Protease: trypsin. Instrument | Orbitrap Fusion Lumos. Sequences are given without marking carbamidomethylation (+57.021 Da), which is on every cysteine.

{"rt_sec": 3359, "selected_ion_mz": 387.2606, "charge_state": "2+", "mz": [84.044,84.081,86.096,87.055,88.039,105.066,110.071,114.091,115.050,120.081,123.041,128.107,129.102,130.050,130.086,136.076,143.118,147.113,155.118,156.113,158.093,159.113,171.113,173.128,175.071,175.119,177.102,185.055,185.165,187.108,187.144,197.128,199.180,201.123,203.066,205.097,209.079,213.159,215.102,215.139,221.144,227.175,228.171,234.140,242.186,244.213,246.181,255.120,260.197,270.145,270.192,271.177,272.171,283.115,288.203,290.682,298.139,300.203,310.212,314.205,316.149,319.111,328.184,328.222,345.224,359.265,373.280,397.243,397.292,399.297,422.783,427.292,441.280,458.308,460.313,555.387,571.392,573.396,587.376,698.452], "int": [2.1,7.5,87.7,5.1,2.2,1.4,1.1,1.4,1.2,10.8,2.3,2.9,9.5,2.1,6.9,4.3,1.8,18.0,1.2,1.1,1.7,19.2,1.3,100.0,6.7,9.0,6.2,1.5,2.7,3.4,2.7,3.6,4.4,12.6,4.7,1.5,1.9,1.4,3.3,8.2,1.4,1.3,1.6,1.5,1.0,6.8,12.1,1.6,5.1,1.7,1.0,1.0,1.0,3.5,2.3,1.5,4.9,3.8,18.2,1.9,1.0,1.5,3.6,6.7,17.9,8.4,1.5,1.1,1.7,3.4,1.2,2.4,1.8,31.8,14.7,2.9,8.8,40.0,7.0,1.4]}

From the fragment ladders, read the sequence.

The precursor at m/z 387.2606, charge 2+, has a neutral mass of 772.507 Da.

y ladder as read from the C-terminus, with water plus a proton (19.018) as the base:
y1 147.113: +128.095 = K
y2 246.181: +99.068 = V
y3 359.265: +113.084 = L/I
y4 460.313: +101.048 = T
y5 573.396: +113.083 = L/I
MH+ exceeds the last y ion by 200.12, corresponding to perhaps L/I + S, or T + V (order unknown)

The b-ion series, read from the N-terminus, with a start of 1.007 (one proton):
b2 201.123: +200.116 = perhaps L/I + S, or T + V (order unknown)
b3 314.205: +113.082 = L/I

Partial sequence: [200.116 Da]LTLVK. L stands for leucine or isoleucine, which have the same mass.

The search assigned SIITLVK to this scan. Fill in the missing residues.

200.116: SI, 200.116 by calculation
Whole peptide: calculated 772.506 Da, measured 772.507.

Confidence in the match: good
Peak annotations: imm K-NH3 84.081, imm L/I 86.096, y1-H2O 129.102, y1-NH3 130.086, y1 147.113, a2 173.128, int. LV-CO 185.165, int. IT-CO 187.144, int. IT-H2O 197.128, int. II-CO 199.180, b2 201.123, int. LV 213.159, int. IT 215.139, int. II 227.175, y2-H2O 228.171, y2 246.181, int. IIT-H2O 310.212, b3 314.205, int. IIT 328.222, y3 359.265, b4-H2O 397.243, int. ITLV 427.292, y4 460.313, y5-H2O 555.387, y5 573.396
Looks chimeric with: DSILGLR, charge 2, m/z 387.23; its peaks: y1 175.119, b2 203.066, y2 288.203, b3 316.149, y3 345.224, y4 458.308, y5 571.392